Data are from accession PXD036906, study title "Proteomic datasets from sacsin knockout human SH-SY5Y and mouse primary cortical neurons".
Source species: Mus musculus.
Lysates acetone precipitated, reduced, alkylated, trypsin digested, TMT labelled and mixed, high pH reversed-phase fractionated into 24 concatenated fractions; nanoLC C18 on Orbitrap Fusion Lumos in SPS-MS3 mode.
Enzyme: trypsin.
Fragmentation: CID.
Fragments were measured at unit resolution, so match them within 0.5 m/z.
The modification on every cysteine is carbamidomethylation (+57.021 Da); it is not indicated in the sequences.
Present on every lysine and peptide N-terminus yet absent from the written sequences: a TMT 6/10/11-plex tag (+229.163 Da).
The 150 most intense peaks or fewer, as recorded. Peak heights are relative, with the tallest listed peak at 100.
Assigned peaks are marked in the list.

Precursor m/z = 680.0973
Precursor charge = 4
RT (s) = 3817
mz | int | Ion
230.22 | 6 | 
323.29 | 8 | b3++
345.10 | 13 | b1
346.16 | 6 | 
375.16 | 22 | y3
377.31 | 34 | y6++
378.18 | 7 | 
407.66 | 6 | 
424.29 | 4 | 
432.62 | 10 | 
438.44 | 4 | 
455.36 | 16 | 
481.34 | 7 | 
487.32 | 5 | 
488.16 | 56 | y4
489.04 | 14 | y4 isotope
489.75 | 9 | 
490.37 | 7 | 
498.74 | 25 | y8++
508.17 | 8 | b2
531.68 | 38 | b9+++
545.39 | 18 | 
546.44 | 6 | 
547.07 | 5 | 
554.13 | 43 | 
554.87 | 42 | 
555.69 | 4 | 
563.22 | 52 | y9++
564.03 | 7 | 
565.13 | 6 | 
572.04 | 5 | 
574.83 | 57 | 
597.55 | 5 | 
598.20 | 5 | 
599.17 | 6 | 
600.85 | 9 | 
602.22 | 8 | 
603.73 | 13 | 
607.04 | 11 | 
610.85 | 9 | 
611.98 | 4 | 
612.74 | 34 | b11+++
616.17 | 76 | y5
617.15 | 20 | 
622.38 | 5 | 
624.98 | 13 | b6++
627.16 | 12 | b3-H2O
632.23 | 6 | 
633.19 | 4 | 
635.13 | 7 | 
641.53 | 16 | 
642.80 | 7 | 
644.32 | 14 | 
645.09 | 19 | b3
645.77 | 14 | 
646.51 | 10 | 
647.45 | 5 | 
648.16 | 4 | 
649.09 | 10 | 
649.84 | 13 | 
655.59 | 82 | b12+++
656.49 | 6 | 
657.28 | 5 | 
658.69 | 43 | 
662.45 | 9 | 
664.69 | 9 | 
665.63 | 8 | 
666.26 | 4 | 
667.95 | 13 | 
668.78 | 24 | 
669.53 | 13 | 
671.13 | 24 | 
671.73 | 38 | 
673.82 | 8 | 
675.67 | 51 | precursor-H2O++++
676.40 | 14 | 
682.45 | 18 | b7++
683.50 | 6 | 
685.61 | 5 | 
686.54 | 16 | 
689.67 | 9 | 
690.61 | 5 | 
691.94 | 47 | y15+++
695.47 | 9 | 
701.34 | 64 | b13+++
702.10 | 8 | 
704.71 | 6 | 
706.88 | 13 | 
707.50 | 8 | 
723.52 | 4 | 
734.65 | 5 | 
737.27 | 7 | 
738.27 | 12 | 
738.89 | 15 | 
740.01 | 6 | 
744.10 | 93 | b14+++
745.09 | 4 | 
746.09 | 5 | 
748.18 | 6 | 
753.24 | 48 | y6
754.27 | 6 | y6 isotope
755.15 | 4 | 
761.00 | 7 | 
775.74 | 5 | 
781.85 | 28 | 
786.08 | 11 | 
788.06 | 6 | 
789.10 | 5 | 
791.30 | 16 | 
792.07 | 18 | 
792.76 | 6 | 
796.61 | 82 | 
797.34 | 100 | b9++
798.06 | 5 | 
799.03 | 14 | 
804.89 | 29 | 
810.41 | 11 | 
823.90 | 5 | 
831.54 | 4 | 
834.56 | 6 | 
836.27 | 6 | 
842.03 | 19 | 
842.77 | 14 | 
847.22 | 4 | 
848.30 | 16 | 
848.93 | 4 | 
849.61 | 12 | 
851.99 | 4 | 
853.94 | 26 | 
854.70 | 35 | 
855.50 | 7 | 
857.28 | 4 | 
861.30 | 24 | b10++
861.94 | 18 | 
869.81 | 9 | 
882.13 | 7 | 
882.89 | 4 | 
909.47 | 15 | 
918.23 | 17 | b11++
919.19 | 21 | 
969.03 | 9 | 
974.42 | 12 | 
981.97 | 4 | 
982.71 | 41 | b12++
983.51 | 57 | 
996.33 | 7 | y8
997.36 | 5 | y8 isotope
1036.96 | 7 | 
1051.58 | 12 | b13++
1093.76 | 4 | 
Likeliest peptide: DYHFKVDNDENEHQLSLR
Estimated confidence: confident, 99%
Modifications: only the fixed ones
Monoisotopic mass: 2716.3611 Da
Error: -0.4 ppm
Bonds covered: 12 of 17
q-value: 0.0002
Organism: Mus musculus
Precursor neutral mass: 2716.360 Da